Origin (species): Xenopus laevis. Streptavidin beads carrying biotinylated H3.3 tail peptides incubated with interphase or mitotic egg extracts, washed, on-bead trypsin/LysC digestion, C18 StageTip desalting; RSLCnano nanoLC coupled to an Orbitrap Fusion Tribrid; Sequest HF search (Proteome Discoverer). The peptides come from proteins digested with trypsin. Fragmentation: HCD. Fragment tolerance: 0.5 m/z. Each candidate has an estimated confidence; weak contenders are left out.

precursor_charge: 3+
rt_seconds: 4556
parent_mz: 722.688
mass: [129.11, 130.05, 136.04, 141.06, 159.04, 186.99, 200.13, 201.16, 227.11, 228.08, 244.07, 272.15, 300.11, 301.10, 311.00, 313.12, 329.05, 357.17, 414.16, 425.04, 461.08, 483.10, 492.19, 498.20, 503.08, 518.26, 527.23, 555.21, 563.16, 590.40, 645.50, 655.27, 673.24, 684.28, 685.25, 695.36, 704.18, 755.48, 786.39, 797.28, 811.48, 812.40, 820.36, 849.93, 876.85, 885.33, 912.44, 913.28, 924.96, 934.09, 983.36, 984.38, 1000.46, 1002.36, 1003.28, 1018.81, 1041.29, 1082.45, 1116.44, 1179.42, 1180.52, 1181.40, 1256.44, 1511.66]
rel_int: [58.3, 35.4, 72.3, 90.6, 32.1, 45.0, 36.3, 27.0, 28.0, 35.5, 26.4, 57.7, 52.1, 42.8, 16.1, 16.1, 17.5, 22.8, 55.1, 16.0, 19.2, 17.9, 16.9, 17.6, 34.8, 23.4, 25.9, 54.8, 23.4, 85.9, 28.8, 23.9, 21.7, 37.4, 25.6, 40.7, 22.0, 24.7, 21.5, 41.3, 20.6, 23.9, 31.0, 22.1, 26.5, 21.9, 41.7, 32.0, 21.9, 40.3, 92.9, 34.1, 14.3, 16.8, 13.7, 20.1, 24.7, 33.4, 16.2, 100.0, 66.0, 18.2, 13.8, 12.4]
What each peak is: 498.20 -> y4, 555.21 -> y5 +G, 684.28 -> y6 +E, 797.28 -> y7 +I, 912.44 -> y8 +D, 983.36 -> y9 +A, 492.19 -> y9(2+), 1082.45 -> y10 +V, 1179.42 -> y11 +P, 590.40 -> y11(2+), 655.27 -> y12(2+) +E, 820.36 -> y15(2+) +ESD, 876.85 -> y16(2+) +L, 934.09 -> y17(2+) +N, 300.11 -> b2 +LW, 414.16 -> b3 +N, 527.23 -> b4 +L, 811.48 -> y15-H2O(2+), 924.96 -> y17-H2O(2+), 272.15 -> a2, 159.04 -> immonium W, 984.38 -> y9 isotope, 1180.52 -> y11 isotope
Rank 1: LWNLESDEPVADIEGHSVR
Confidence: 99%
Mods: none; Molecular formula: C94H144N26O33; Calculated mass: 2165.0389 Da; Matched intensity: 47%; Bonds covered: 12 of 18; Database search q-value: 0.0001; Observed mass: 2165.042 Da